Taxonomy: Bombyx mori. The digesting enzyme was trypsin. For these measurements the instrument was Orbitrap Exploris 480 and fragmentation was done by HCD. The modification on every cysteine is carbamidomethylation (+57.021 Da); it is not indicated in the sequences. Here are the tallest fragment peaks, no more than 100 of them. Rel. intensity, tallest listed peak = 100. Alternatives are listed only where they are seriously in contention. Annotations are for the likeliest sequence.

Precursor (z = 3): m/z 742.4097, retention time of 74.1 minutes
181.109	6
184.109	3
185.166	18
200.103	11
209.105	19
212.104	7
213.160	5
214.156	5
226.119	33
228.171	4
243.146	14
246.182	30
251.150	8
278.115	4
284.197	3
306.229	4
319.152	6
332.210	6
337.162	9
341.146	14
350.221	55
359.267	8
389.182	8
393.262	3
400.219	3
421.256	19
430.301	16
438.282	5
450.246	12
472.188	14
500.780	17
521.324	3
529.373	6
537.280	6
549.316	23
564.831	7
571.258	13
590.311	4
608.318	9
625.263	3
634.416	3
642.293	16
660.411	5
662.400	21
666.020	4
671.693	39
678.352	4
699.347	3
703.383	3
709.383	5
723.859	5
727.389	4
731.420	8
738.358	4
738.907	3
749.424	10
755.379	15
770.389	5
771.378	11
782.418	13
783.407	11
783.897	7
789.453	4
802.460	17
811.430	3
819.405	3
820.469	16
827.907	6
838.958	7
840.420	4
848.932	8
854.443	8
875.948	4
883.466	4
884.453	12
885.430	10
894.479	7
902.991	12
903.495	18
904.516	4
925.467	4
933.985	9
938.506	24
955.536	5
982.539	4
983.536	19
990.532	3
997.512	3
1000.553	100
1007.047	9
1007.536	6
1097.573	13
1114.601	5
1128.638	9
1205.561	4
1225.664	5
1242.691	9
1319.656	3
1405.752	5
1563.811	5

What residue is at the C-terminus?
K, lysine.

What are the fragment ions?
246.18 = y2 +VK | 359.27 = y3 +L | 430.30 = y4 +A | 529.37 = y5 +V | 660.41 = y6 +M | 789.45 = y7 +E | 903.50 = y8 +N | 1000.55 = y9 +P | 500.78 = y9^2 | 1128.64 = y10 +K | 564.83 = y10^2 | 1242.69 = y11 +N | 1405.75 = y12 +Y | 703.38 = y12^2 | 738.91 = y13^2 +A | 1563.81 = y14 +S | 782.42 = y14^2 | 838.96 = y15^2 +I | 902.99 = y16^2 +Q | 938.51 = y17^2 +A | 1007.05 = y18^2 +H | 671.69 = y18^3 | 709.38 = y19^3 +L | 213.16 = b2 +VL | 350.22 = b3 +H | 421.26 = b4 +A | 549.32 = b5 +Q | 662.40 = b6 +I | 749.42 = b7 +S | 820.47 = b8 +A | 983.54 = b9 +Y | 1097.57 = b10 +N | 1225.66 = b11 +K | 783.41 = b14^2 +PNE | 848.93 = b15^2 +M | 933.99 = b17^2 +VA | 990.53 = b18^2 +L | 228.17 = y2-18 | 982.54 = y9-18 | 894.48 = y16-17^2 | 332.21 = b3-18 | 731.42 = b7-18 | 802.46 = b8-18 | 840.42 = b15-17^2 | 925.47 = b17-17^2 | 185.17 = a2 | 393.26 = a4 | 521.32 = a5 | 955.54 = a9 | 181.11 = int(HA-28) | 184.11 = int(PN-28) | 200.10 = int(AQ) | 209.11 = int(HA) | 212.10 = int(PN) | 243.15 = int(NK) | 251.15 = int(LH) | 278.12 = int(YN) | 284.20 = int(VAL) | 337.16 = int(HAQ) | 341.15 = int(PNE) | 400.22 = int(AQIS) | 450.25 = int(LHAQ) | 472.19 = int(PNEM) | 571.26 = int(PNEMV) | 642.29 = int(PNEMVA)

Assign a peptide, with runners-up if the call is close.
{"VLHAQISAYNKPNEMVALVK": 0.99}